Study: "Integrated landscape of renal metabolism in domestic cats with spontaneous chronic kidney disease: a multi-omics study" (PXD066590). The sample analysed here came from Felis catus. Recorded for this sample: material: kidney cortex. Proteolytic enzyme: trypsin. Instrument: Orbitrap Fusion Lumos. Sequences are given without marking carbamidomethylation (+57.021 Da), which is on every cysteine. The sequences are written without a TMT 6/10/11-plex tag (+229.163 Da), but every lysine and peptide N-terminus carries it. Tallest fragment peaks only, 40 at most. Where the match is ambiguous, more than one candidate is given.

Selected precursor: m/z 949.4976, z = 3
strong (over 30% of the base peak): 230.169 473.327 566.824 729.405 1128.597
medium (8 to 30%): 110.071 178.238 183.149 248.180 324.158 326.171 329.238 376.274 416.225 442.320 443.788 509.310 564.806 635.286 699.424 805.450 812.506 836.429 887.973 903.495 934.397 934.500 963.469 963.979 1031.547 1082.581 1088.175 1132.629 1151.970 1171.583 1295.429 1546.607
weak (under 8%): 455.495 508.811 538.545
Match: KGLEMDPIDCTPPEYILPGSR
Probability correct: 0.90
Formula: C120[13C]8H206N28[15N]2O38S2 | Protein match: Clustered mitochondria protein homolog (CLUH, A0ABI8AGX8) | Location: 370-390
Labelled peaks:
230.169 tag ion
326.171 int(DPI)
416.225 y4
443.788 b4 2+
509.310 b5 2+
564.806 y10 2+
566.824 b6 2+
729.405 b9 2+
805.450 y7
934.500 y8
1031.547 y9
1128.597 y10
1132.629 b6